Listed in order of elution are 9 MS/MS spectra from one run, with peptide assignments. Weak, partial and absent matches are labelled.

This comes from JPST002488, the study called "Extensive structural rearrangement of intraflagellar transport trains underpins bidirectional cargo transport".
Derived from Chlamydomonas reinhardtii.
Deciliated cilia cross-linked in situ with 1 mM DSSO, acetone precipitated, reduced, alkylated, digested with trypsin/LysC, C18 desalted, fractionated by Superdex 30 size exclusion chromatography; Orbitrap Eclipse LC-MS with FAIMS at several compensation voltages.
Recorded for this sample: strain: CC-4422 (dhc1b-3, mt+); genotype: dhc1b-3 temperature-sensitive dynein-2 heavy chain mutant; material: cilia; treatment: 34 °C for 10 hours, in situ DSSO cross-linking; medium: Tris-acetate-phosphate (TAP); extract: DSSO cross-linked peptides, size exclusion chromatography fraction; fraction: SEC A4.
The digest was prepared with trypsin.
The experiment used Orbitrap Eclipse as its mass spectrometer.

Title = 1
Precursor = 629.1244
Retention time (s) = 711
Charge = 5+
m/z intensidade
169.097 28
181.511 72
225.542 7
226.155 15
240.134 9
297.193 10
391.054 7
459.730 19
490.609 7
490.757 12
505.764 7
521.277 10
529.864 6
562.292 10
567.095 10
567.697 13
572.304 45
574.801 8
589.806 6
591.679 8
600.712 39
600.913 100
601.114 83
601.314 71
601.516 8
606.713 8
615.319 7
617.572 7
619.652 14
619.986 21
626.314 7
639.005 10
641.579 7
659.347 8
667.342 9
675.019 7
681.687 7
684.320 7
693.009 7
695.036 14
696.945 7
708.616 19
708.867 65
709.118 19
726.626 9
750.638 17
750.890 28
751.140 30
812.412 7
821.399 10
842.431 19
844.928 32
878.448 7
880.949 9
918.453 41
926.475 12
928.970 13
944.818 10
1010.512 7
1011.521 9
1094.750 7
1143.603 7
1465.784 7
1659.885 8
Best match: AAPAPAKEEEKPAPAPAKEDPKPAEAAASSSK
Certainty: 60%
Other candidates: none
Annotation:
- 821.399: y9
- 918.453: y10
- 459.730: y10++
- 1143.603: y12
- 572.304: y12++
- 842.431: y17++
- 926.475: y19++
- 1010.512: y21++
- 600.712: y30^5
- 240.134: b3
- 601.314: b12-H2O++
- 297.193: int(PAK)
- 684.320: int(PAKEEE)
- 600.913: y30^5 13C
- 601.114: y30^5 13C2

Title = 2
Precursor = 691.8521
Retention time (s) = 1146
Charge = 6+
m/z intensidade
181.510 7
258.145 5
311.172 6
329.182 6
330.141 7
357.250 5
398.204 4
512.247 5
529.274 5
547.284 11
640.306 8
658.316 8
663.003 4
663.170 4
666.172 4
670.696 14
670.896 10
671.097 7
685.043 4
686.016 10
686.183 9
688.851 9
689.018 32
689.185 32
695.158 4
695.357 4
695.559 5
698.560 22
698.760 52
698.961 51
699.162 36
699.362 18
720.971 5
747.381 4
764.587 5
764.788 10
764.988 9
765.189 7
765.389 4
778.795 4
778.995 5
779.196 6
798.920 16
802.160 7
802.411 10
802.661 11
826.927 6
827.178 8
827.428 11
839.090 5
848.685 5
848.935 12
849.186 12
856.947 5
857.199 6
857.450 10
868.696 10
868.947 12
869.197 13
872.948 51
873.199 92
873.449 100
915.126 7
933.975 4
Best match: VGTASGGQPSVVQHVDLDEAM[+15.9949]DVLKPSPSNRPSDSSKPLK
Certainty: 60%
Other candidates: none
Annotation:
- 357.250: y3
- 798.920: y15++
- 258.145: b3
- 329.182: b4
- 658.316: b8
- 311.172: b4-H2O
- 398.204: b5-H2O
- 512.247: b7-H2O
- 640.306: b8-H2O
- 688.851: parent-H2O^6
- 689.018: parent-NH3^6
- 689.185: parent-NH3^6 13C

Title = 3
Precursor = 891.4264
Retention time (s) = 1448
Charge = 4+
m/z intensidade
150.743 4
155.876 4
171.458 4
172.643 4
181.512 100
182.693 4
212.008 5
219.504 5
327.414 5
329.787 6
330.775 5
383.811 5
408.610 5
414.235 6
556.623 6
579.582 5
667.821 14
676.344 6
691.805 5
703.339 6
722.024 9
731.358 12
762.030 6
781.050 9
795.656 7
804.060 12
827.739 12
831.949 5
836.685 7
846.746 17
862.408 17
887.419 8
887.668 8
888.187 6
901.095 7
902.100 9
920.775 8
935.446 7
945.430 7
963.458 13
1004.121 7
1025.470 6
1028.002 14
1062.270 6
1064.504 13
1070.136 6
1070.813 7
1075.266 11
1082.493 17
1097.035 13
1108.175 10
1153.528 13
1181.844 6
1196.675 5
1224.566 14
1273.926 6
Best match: KLLAEGANADEADEEGRTALHFAAGYGELEC[+57.0215]VR
Certainty: 90%
Other candidates: none
Modified residues: carbamidomethylation on C31 | Calculated mass: 3561.6794 Da | Bonds covered: 9 of 32 | Organism: Chlamydomonas reinhardtii | Order taken from the database: K1-L3, A4-L20, G27-E28, L29-R33
Annotation:
- 676.344: y5
- 862.408: y7
- 1025.470: y8
- 1082.493: y9
- 1153.528: y10
- 1224.566: y11
- 1070.136: y30+++
- 1028.002: b20++
- 731.358: b21+++
- 804.060: b23+++
- 827.739: b24+++
- 846.746: b25+++
- 901.095: b26+++

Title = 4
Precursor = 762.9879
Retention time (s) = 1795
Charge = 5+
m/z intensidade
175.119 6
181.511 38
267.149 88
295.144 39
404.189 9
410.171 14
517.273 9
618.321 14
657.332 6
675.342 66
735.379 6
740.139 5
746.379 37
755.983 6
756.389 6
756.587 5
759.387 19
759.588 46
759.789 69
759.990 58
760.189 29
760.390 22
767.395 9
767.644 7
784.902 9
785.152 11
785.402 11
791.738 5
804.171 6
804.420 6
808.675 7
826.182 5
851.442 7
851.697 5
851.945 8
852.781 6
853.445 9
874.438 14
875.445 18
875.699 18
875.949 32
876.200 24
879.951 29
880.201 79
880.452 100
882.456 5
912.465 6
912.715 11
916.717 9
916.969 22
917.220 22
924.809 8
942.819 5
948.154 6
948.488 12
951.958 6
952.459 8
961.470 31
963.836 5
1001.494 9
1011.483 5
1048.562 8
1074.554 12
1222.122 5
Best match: FFDTAQGRPVGEPWQHTLEVKEIALSQAGTINDR
Certainty: 90%
Other candidates: none
Modified residues: none | Calculated mass: 3809.9125 Da | Bonds covered: 11 of 33 | Organism: Chlamydomonas reinhardtii | Order taken from the database: T4-A24, N32-D33
Annotation:
- 175.119: y1
- 404.189: y3
- 517.273: y4
- 618.321: y5
- 675.342: y6
- 746.379: y7
- 874.438: y8
- 961.470: y9
- 1074.554: y10
- 295.144: b2
- 410.171: b3
- 657.332: y6-H2O
- 267.149: a2
- 759.387: parent-H2O^5
- 759.588: parent-NH3^5
- 759.789: parent-NH3^5 13C
- 759.990: parent-NH3^5 13C2
- 760.189: parent-NH3^5 13C3

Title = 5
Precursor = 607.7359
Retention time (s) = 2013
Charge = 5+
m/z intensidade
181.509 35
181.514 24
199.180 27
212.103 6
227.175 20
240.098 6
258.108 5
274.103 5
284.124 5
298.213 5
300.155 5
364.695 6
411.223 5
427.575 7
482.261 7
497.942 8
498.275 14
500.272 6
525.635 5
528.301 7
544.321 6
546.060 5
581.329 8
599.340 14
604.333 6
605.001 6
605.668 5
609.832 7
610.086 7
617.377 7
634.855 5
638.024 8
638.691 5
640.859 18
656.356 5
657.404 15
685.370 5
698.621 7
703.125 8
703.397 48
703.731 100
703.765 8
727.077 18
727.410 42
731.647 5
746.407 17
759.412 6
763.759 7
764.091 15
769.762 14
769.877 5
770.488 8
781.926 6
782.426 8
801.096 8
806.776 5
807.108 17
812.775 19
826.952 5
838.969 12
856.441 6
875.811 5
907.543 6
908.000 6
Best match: ILADSVEQAPVVHLAPNPFEHLISGKPR
Certainty: 99%
Other candidates: none
Modified residues: none | Calculated mass: 3033.6400 Da | Bonds covered: 16 of 27 | Organism: Chlamydomonas reinhardtii | Order taken from the database: D4-S5, P10-V11, H13-L14, P16-N17, P18-E20, S24-R28
Annotation:
- 544.321: y5
- 657.404: y6
- 770.488: y7
- 907.543: y8
- 640.859: y11++
- 427.575: y11+++
- 746.407: y13++
- 497.942: y13+++
- 781.926: y14++
- 605.001: y16+++
- 638.024: y17+++
- 703.397: y19+++
- 727.077: y20+++
- 769.762: y21+++
- 812.775: y22+++
- 227.175: b2
- 298.213: b3
- 500.272: b5
- 599.340: b6
- 856.441: b8
- 482.261: b5-H2O
- 581.329: b6-H2O
- 199.180: a2
- 604.333: parent-NH3^5
- 212.103: int(PN)
- 240.098: int(EQ-H2O)
- 258.108: int(EQ)
- 274.103: int(ADS)
- 300.155: int(LAD)
- 617.377: int(PVVHLA)
- 703.731: y19+++ 13C
- 727.410: y20+++ 13C
- 782.426: y14++ 13C

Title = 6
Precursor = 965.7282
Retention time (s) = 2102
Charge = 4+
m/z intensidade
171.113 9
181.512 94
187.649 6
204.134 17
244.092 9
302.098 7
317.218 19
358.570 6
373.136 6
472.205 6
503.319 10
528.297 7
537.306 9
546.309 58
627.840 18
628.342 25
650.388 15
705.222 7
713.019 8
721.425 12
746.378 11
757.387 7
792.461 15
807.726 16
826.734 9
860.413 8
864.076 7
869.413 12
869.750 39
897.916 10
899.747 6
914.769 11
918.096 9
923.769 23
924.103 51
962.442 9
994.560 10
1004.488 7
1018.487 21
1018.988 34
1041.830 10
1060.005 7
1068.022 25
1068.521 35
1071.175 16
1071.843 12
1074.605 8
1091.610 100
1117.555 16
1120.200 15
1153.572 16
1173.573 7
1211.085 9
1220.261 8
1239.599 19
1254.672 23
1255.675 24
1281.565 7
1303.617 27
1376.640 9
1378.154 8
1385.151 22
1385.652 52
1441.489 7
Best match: NEEYLC[+57.0215]HVHVKDNGVAGIVVADGEYPTTAAFSVIGK
Certainty: 90%
Other candidates: none
Modified residues: carbamidomethylation on C6 | Calculated mass: 3858.8887 Da | Bonds covered: 16 of 35 | Organism: Chlamydomonas reinhardtii | Order taken from the database: N1-E2, Y4-V10, K11-V15, A16-I18, A21-E24, S32-V33, G35-K36
Annotation:
- 204.134: y2
- 317.218: y3
- 503.319: y5
- 650.388: y6
- 721.425: y7
- 792.461: y8
- 994.560: y10
- 1091.610: y11
- 546.309: y11++
- 1254.672: y12
- 627.840: y12++
- 244.092: b2
- 373.136: b3
- 1281.565: b10
- 897.916: b15++
- 1018.487: b18++
- 1068.022: b19++
- 1117.555: b20++
- 1303.617: b24++
- 869.413: b24+++
- 1385.151: b25++
- 923.769: b25+++
- 537.306: y11-H2O++
- 1376.640: b25-NH3++
- 171.113: int(VA)
- 302.098: int(DGE)
- 628.342: y12++ 13C
- 924.103: b25+++ 13C
- 1018.988: b18++ 13C
- 1068.521: b19++ 13C
- 1255.675: y12 13C
- 1385.652: b25++ 13C

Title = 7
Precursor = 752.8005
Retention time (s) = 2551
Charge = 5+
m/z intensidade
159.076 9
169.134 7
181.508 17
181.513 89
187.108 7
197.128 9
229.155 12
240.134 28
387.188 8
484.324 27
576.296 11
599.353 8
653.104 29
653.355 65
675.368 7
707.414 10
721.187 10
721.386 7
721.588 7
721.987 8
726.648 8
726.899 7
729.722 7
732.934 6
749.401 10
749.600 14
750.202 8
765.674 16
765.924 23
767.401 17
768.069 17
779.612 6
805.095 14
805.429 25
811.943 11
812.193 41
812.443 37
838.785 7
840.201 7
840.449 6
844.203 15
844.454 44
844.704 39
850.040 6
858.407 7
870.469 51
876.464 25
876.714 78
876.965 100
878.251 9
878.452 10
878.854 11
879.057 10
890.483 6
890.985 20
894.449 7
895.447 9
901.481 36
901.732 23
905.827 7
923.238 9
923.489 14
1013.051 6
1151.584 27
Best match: ASVEEWRPPVPVINYDKPQNDVLSALDKDPIVR
Certainty: 90%
Other candidates: none
Modified residues: none | Calculated mass: 3758.9632 Da | Bonds covered: 9 of 32 | Organism: Chlamydomonas reinhardtii | Order taken from the database: A1-S2, V3-E4, E5-R7, P8-V10, P11-V12, N14-K17, P18-K28, P30-R33
Annotation:
- 484.324: y4
- 599.353: y5
- 890.483: y16++
- 767.401: y20+++
- 805.095: y21+++
- 870.469: y23+++
- 721.187: y31^5
- 159.076: b2
- 387.188: b4
- 858.407: b7
- 1151.584: b10
- 576.296: b10++
- 240.134: b3-H2O
- 749.401: parent-NH3^5
- 721.386: y31^5 13C
- 721.588: y31^5 13C2
- 749.600: parent-NH3^5 13C
- 805.429: y21+++ 13C

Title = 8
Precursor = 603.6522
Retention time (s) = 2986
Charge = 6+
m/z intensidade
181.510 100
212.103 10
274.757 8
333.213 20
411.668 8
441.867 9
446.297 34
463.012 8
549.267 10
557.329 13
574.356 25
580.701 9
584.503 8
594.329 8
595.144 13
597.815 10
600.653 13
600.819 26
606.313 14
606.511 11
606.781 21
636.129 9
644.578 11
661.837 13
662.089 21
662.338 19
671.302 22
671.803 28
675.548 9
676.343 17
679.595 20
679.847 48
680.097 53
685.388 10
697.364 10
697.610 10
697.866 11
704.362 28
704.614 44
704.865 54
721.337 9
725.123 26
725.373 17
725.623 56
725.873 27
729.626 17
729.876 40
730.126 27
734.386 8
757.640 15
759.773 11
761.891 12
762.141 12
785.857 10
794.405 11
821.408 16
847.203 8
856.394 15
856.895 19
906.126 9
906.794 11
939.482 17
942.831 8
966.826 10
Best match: ARPC[+57.0215]RENVNDEVEAALAKEVAHLAAVTQQLSVK
Certainty: 60%
Other candidates: none
Annotation:
- 333.213: y3
- 446.297: y4
- 574.356: y5
- 549.267: b9++
- 606.781: b10++
- 671.302: b11++
- 856.394: b15++
- 557.329: y5-NH3
- 685.388: y6-NH3
- 600.653: parent-H2O^6
- 600.819: parent-NH3^6
- 671.803: b11++ 13C
- 856.895: b15++ 13C

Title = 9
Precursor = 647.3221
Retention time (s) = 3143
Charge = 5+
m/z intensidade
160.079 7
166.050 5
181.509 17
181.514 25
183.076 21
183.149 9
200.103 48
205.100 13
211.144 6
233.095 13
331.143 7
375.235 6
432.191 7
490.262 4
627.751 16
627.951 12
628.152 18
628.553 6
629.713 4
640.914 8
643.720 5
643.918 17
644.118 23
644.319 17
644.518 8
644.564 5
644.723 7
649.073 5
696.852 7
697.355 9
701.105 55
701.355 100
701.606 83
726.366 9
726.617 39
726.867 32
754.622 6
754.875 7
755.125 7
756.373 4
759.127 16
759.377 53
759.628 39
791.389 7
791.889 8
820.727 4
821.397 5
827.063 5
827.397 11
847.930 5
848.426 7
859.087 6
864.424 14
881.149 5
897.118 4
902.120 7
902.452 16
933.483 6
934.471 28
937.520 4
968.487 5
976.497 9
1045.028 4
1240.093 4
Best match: AQMTPLLEMEHSGLIALMRDDKFDDLSR
Certainty: 90%
Other candidates: none
Modified residues: none | Calculated mass: 3231.5726 Da | Bonds covered: 11 of 27 | Organism: Chlamydomonas reinhardtii | Order taken from the database: A1-Q2, L7-E10, S12-L14, A16-D24, L26-R28
Annotation:
- 375.235: y3
- 490.262: y4
- 791.389: y13++
- 847.930: y14++
- 976.497: y17++
- 1045.028: y18++
- 864.424: y22+++
- 902.120: y23+++
- 934.471: y24+++
- 200.103: b2
- 331.143: b3
- 432.191: b4
- 183.076: b2-NH3
- 643.720: parent-H2O^5
- 643.918: parent-NH3^5
- 644.118: parent-NH3^5 13C
- 644.319: parent-NH3^5 13C2
- 644.518: parent-NH3^5 13C3
- 791.889: y13++ 13C
- 848.426: y14++ 13C
- 902.452: y23+++ 13C